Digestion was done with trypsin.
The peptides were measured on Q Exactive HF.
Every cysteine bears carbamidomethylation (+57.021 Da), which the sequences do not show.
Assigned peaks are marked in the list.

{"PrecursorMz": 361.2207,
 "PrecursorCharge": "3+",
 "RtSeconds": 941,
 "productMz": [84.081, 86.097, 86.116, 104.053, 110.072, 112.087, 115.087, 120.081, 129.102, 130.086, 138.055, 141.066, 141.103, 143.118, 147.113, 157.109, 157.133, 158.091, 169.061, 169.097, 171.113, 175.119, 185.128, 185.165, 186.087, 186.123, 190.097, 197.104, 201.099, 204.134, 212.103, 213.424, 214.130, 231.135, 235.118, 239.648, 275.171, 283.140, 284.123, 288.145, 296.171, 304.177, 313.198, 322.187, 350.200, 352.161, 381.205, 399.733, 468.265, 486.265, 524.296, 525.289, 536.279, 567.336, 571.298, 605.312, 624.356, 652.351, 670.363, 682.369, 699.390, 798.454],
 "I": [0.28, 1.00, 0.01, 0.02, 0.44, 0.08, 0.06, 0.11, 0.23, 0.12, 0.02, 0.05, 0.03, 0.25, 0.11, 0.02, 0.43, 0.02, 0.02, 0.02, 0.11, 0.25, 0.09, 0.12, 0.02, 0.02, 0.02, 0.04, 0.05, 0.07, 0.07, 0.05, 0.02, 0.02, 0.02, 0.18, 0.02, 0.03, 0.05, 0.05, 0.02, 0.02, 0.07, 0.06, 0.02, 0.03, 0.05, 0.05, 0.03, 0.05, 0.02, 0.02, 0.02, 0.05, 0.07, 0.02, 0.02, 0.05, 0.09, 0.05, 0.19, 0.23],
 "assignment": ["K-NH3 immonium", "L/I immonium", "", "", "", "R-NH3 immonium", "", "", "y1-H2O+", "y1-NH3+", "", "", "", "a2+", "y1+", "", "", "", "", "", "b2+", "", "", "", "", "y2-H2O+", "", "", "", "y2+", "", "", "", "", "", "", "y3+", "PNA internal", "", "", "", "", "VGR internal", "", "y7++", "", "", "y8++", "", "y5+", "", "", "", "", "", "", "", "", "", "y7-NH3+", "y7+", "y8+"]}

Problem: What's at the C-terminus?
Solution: K, lysine.

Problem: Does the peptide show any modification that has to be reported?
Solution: No, none to report.

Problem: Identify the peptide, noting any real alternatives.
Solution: VAIVGRPNAGK, probability 99%

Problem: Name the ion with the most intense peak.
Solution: m/z 86.097 is assigned as L/I immonium, that is, the immonium ion of leucine or isoleucine.

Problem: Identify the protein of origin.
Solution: GTPase Der (der, A0A1I7NJ98, Hyphomicrobium facile), residues 225 to 235; number of other genes with the same peptide: 1.

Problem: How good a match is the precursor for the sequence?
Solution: The m/z calculates to 361.2207, so the error is -0.1 ppm.

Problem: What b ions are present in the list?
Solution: b2.